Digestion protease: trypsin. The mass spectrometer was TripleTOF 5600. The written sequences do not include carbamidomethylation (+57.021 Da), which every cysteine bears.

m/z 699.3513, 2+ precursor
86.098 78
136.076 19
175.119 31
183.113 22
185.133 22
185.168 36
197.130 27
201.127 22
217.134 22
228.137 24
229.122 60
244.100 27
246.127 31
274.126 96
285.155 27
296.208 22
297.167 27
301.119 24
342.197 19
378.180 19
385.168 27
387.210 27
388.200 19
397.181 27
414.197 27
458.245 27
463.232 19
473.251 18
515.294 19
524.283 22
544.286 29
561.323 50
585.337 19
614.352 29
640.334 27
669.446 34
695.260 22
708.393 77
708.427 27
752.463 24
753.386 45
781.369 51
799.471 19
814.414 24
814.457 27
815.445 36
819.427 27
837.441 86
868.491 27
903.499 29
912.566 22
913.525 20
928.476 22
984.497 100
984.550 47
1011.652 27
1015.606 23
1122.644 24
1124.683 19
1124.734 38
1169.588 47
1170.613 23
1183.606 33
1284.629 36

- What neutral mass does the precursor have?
  1396.688 Da, which is the difference m/z − 1.00728 multiplied by 2.

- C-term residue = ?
  Residue: arginine (R).

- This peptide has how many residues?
  11 residues long.

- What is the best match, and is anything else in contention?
  * LDGQFEFCLLR, probability 0.99

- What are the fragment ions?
  984.497 → y7
837.441 → y6
86.098 → L/I immonium
708.393 → y5
229.122 → b2
561.323 → y4
1169.588 → y9
1284.629 → y10
175.119 → y1
544.286 → y4-17
397.181 → b4-17
387.210 → CLL internal
414.197 → b4
819.427 → y6-18
301.119 → DGQ internal
201.127 → a2

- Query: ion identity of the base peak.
  m/z 984.497 is labelled y7, which refers to the last 7 residues (FEFCLLR), charge 1+.

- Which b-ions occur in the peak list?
  b2 and b4.

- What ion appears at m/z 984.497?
  m/z 984.497 represents y7, namely the last 7 residues (FEFCLLR), charge 1+.

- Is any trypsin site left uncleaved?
  No, none.